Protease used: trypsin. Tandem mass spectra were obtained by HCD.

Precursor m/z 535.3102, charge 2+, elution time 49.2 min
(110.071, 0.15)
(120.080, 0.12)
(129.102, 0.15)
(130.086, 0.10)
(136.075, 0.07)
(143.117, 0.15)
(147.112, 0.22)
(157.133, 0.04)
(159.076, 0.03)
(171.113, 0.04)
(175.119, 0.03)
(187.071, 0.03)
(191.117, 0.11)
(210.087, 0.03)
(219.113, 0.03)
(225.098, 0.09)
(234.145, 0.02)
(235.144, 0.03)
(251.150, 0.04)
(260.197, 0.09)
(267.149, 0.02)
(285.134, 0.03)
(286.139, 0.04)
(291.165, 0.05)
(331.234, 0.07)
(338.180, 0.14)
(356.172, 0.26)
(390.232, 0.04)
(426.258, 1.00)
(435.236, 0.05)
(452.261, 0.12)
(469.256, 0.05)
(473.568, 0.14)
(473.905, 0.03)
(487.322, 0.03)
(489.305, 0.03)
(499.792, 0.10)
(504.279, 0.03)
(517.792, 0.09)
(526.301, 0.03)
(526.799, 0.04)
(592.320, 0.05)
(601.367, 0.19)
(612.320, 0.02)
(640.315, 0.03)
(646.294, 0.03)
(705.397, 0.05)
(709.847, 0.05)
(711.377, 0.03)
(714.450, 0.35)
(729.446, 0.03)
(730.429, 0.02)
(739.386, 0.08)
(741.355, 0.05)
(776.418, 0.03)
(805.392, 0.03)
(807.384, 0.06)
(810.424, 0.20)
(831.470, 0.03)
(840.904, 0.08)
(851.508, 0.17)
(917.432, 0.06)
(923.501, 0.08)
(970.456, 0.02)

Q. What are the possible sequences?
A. AFHLNGVALK - confident

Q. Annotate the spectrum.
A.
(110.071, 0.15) H immonium
(120.080, 0.12) F immonium
(129.102, 0.15) y1-18
(130.086, 0.10) y1-17
(136.075, 0.07) ?
(143.117, 0.15) VA-28 internal
(147.112, 0.22) y1
(157.133, 0.04) ?
(159.076, 0.03) ?
(171.113, 0.04) VA internal
(175.119, 0.03) ?
(187.071, 0.03) ?
(191.117, 0.11) a2
(210.087, 0.03) ?
(219.113, 0.03) b2
(225.098, 0.09) ?
(234.145, 0.02) ?
(235.144, 0.03) ?
(251.150, 0.04) HL internal
(260.197, 0.09) y2
(267.149, 0.02) ?
(285.134, 0.03) FH internal
(286.139, 0.04) ?
(291.165, 0.05) ?
(331.234, 0.07) y3
(338.180, 0.14) ?
(356.172, 0.26) b3
(390.232, 0.04) ?
(426.258, 1.00) y8^2
(435.236, 0.05) ?
(452.261, 0.12) ?
(469.256, 0.05) b4
(473.568, 0.14) ?
(473.905, 0.03) ?
(487.322, 0.03) y5
(489.305, 0.03) ?
(499.792, 0.10) y9^2
(504.279, 0.03) ?
(517.792, 0.09) ?
(526.301, 0.03) prec-18^2
(526.799, 0.04) prec-17^2
(592.320, 0.05) ?
(601.367, 0.19) y6
(612.320, 0.02) a6
(640.315, 0.03) b6
(646.294, 0.03) ?
(705.397, 0.05) ?
(709.847, 0.05) ?
(711.377, 0.03) ?
(714.450, 0.35) y7
(729.446, 0.03) ?
(730.429, 0.02) ?
(739.386, 0.08) b7
(741.355, 0.05) ?
(776.418, 0.03) ?
(805.392, 0.03) ?
(807.384, 0.06) ?
(810.424, 0.20) b8
(831.470, 0.03) ?
(840.904, 0.08) ?
(851.508, 0.17) y8
(917.432, 0.06) ?
(923.501, 0.08) b9
(970.456, 0.02) ?